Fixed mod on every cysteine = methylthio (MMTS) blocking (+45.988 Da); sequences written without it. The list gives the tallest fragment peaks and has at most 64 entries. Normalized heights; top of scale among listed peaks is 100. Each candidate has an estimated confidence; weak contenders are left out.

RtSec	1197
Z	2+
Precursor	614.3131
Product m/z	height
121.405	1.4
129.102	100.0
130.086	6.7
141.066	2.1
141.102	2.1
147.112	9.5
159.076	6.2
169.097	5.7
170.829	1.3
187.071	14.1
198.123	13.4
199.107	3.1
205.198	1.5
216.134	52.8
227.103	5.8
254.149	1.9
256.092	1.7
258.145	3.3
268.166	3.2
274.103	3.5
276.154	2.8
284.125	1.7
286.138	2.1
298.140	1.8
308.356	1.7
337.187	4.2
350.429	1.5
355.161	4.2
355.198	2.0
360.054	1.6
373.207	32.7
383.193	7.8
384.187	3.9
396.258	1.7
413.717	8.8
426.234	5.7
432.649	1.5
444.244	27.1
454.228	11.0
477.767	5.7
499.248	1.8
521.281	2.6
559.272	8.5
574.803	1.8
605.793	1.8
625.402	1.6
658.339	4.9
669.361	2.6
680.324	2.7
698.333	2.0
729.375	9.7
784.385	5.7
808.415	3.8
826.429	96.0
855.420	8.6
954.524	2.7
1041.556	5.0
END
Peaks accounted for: 129.102 = y1-H2O; 826.429 = y8; 216.134 = int(SK); 373.207 = y3; 444.244 = y4; 187.071 = b2; 198.123 = int(SK-H2O); 454.228 = int(PAVDA); 729.375 = y7; 147.112 = y1; 413.717 = y8^2; 855.420 = b9; 559.272 = y5; 383.193 = int(PAVD); 130.086 = y1-NH3; 159.076 = a2; 227.103 = int(PE); 169.097 = int(PA); 784.385 = b8; 477.767 = y9^2; 426.234 = y4-H2O; 1041.556 = y10; 658.339 = y6; 384.187 = b4-H2O; 808.415 = y8-H2O; 274.103 = b3; 258.145 = y2-H2O; 268.166 = int(PAV); 199.107 = int(PE-CO); 276.154 = y2; 954.524 = y9; 669.361 = b7; 521.281 = y10^2; 141.102 = int(PA-CO); 286.138 = int(AVD); 355.198 = y3-H2O; 298.140 = int(APE); 499.248 = b5; 256.092 = b3-H2O; 396.258 = int(KPAV); 284.125 = int(DAP)
Top hit: GESKPAVDAPEK
Est. probability: 99%
Theoretical neutral mass: 1226.6143 Da
Precursor mass error: -2.1 ppm
Cleavages seen: 10 of 11
Observed mass: 1226.612 Da

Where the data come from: The specimen is from Marchantia polymorpha. Proteolysis: trypsin. Acquisition details: instrument Orbitrap Exploris 480, fragmentation HCD.